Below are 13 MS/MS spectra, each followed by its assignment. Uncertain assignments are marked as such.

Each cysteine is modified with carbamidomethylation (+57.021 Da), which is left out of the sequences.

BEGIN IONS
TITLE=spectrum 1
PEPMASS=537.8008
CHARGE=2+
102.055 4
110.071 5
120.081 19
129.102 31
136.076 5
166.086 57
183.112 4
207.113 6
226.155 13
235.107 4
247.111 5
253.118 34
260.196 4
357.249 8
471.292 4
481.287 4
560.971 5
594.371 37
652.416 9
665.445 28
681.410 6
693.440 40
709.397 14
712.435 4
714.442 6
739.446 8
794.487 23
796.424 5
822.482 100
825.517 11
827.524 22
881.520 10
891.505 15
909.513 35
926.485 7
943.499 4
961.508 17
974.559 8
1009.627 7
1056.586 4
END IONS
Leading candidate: LPRVQVESF
Reliability: 0.99
Precursor mass error: +0.1 ppm
Fragment matches: 102.06 imm(E), 120.08 imm(F), 166.09 y1, 235.11 y2-H2O, 253.12 y2, 481.29 internal PRVQ, 594.37 b5, 665.45 a6, 693.44 b6, 709.40 internal PRVQVE, 794.49 a7, 822.48 b7, 881.52 a8, 891.51 b8-H2O, 909.51 b8, 943.50 y8-H2O, 961.51 y8

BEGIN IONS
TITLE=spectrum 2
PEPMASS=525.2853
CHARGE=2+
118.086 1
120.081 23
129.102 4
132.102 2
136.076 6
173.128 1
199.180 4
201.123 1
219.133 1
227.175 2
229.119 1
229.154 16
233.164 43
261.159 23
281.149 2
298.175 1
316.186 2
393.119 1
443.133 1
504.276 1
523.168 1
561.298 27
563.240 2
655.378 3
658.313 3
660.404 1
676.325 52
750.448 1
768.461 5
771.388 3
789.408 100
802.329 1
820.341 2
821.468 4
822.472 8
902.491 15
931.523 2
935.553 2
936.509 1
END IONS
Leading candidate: FLLDGSERL
Reliability: 0.99
Precursor mass error: +0.7 ppm
Fragment matches: 120.08 imm(F), 132.10 y1, 199.18 internal LL-CO, 201.12 internal LD-CO, 227.18 internal LL, 229.12 internal LD, 233.16 a2, 261.16 b2, 281.15 y5²⁺, 504.28 y4, 561.30 y5, 658.31 y6-H2O, 676.33 y6, 789.41 y7, 902.49 y8

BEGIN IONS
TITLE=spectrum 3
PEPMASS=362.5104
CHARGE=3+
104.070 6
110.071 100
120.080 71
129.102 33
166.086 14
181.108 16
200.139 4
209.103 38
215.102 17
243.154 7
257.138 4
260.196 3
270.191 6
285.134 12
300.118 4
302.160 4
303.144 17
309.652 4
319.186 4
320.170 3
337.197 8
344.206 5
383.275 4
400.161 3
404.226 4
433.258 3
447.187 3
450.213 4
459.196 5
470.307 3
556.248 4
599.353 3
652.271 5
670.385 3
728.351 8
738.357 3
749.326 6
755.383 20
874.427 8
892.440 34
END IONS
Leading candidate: HAKPSDFHF
Reliability: 0.99
Precursor mass error: +0.3 ppm
Fragment matches: 110.07 imm(H), 120.08 imm(F), 166.09 y1, 181.11 a2, 200.14 internal AK, 209.10 b2, 285.13 y2-H2O, 300.12 internal PSD, 303.14 y2, 309.65 b6-H2O²⁺, 319.19 b3-H2O, 320.17 b3-NH3, 337.20 b3, 400.16 internal DFH, 447.19 internal PSDF, 450.21 y3, 652.27 y5, 749.33 y6

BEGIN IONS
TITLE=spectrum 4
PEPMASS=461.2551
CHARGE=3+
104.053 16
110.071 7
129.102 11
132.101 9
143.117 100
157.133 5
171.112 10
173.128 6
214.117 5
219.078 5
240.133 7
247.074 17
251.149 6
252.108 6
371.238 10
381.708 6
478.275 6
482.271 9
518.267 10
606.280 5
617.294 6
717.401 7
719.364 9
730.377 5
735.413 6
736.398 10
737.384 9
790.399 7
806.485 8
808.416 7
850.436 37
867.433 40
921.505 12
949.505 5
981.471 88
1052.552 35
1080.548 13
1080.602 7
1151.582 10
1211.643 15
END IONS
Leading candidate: GLMDEKLLHNVL
Reliability: 0.90
Precursor mass error: -0.0 ppm
Fragment matches: 104.05 imm(M), 110.07 imm(H), 132.10 y1, 143.12 a2, 171.11 b2, 478.28 internal LLHN, 482.27 y4, 1080.60 y9, 1151.58 b10, 1211.64 y10

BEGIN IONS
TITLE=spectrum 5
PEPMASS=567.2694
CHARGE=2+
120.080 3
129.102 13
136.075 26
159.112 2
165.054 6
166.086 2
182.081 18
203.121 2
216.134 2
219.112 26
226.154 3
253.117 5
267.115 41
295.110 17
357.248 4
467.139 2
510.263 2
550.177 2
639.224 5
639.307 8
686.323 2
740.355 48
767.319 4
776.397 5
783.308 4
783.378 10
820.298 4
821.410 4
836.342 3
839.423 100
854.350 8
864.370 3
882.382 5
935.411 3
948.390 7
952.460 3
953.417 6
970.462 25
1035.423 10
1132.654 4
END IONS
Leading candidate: YMVTERATY
Reliability: 0.99
Precursor mass error: +1.7 ppm
Fragment matches: 136.08 imm(Y), 182.08 y1, 267.12 a2, 295.11 b2, 510.26 y4, 639.31 y5, 740.36 y6, 821.41 y7-H2O, 839.42 y7, 952.46 b8, 970.46 y8

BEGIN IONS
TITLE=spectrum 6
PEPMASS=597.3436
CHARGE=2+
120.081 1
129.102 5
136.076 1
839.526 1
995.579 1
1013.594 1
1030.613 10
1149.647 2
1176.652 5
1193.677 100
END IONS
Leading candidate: FPIRRTLQY
Reliability: 0.60
Runners-up: none of these, probability 0.40
Fragment matches: 120.08 imm(F), 136.08 imm(Y), 995.58 b8-NH3, 1193.68 prec

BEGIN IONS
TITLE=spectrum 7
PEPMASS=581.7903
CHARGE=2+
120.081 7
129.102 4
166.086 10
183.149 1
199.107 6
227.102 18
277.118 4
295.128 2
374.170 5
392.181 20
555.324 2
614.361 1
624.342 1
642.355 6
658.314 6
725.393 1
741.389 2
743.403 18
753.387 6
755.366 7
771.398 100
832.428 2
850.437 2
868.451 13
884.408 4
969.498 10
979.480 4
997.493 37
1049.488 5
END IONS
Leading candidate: LPRTSSEPEF
Reliability: 0.99
Precursor mass error: -0.5 ppm
Fragment matches: 120.08 imm(F), 166.09 y1, 183.15 a2, 199.11 internal EP-CO, 227.10 internal EP, 277.12 y2-H2O, 295.13 y2, 374.17 y3-H2O, 392.18 y3, 555.32 b5, 614.36 a6, 624.34 b6-H2O, 642.36 b6, 658.31 internal PRTSSE, 743.40 a7, 753.39 b7-H2O, 771.40 b7, 850.44 b8-H2O, 868.45 b8, 969.50 a9, 979.48 b9-H2O, 997.49 b9, 1049.49 y9

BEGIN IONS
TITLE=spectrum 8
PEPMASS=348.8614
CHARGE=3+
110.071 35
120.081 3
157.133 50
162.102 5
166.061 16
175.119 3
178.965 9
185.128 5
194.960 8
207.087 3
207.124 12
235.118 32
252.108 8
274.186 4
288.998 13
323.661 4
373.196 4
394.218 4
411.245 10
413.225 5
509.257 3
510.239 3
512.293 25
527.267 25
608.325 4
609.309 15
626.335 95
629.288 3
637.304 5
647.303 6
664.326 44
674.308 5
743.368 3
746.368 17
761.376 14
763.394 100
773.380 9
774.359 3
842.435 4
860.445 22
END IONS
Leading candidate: ALPHNTHRV
Reliability: 0.99
Precursor mass error: -0.1 ppm
Fragment matches: 110.07 imm(H), 157.13 a2, 185.13 b2, 207.12 internal PH-CO, 235.12 internal PH, 252.11 internal HN, 274.19 y2, 373.20 y6-H2O²⁺, 394.22 y3-NH3, 411.25 y3, 509.26 internal NTHR, 512.29 y4, 608.33 y5-H2O, 609.31 y5-NH3, 626.34 y5, 743.37 internal PHNTHR, 746.37 y6-NH3, 763.39 y6, 842.44 y7-H2O, 860.45 y7

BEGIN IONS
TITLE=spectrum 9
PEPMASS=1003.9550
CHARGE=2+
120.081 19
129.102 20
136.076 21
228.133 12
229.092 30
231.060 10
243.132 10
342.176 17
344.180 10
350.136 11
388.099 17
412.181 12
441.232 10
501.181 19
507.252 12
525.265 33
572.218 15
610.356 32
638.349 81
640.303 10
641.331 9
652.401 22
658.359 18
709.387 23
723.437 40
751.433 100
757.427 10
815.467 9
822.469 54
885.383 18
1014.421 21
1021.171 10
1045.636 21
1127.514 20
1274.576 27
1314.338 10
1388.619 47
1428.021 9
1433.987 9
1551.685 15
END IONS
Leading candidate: NNLNYNFLENMALENHG
Reliability: 0.99
Precursor mass error: +0.1 ppm
Fragment matches: 120.08 imm(F), 136.08 imm(Y), 229.09 b2, 342.18 b3, 640.30 y6, 885.38 y8, 1014.42 y9, 1127.51 y10, 1274.58 y11, 1388.62 y12, 1551.69 y13

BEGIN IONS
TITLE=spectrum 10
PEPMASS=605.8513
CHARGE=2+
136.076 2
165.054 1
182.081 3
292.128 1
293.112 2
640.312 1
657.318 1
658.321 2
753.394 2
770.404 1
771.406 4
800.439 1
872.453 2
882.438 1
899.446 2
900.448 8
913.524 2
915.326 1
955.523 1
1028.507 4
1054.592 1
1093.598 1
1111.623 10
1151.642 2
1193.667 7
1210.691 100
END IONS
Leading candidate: unknown

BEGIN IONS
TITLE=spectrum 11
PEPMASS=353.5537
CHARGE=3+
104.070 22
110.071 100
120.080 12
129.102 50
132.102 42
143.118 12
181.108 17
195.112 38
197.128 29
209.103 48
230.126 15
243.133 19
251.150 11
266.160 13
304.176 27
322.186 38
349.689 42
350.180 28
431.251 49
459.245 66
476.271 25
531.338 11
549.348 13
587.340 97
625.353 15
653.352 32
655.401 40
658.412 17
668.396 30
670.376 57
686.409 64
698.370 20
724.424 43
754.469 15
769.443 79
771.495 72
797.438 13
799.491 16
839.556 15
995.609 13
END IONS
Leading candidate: HAIHKVLQL
Reliability: 0.99
Precursor mass error: -0.4 ppm
Fragment matches: 110.07 imm(H), 132.10 y1, 181.11 a2, 209.10 b2, 230.13 b4²⁺, 243.13 y2-NH3, 251.15 internal IH, 266.16 internal HK, 304.18 b3-H2O, 322.19 b3, 431.25 a4, 459.25 b4, 587.34 b5, 658.41 a6, 668.40 b6-H2O, 686.41 b6, 771.50 a7, 799.49 b7

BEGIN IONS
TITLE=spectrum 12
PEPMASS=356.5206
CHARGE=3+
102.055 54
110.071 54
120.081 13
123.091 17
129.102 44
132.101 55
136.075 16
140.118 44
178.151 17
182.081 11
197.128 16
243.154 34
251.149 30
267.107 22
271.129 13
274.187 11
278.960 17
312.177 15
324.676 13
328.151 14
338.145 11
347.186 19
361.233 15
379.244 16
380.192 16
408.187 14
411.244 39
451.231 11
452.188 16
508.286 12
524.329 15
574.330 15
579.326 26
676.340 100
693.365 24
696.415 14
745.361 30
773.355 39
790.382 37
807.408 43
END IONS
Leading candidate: KLHEANNEL
Reliability: 0.99
Precursor mass error: -0.7 ppm
Fragment matches: 102.06 imm(E), 110.07 imm(H), 132.10 y1, 338.15 internal HEA, 347.19 b6²⁺, 361.23 b3-H2O, 379.24 b3, 380.19 internal LHE, 451.23 internal LHEA, 452.19 internal HEAN, 508.29 b4, 579.33 b5, 676.34 b6-NH3, 693.37 b6, 790.38 b7-NH3, 807.41 b7

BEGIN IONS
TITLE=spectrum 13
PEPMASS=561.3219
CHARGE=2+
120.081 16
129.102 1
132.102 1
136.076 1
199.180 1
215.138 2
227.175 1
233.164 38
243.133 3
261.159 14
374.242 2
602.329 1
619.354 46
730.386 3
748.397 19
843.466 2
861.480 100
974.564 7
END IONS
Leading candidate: FILEPRSFL
Reliability: 0.99
Precursor mass error: +1.0 ppm
Fragment matches: 120.08 imm(F), 132.10 y1, 199.18 internal IL-CO, 215.14 internal LE-CO, 227.18 internal IL, 233.16 a2, 243.13 internal LE, 261.16 b2, 374.24 b3, 602.33 y5-NH3, 619.35 y5, 730.39 y6-H2O, 748.40 y6, 843.47 b7, 861.48 y7, 974.56 y8

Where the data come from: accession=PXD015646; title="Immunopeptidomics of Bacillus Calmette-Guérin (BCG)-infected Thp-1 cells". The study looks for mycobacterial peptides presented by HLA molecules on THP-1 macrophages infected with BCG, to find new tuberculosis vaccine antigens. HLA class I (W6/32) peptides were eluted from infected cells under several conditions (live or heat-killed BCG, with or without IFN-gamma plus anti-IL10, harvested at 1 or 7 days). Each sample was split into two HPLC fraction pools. No protease was added before measurement. The data come from Orbitrap Fusion Lumos.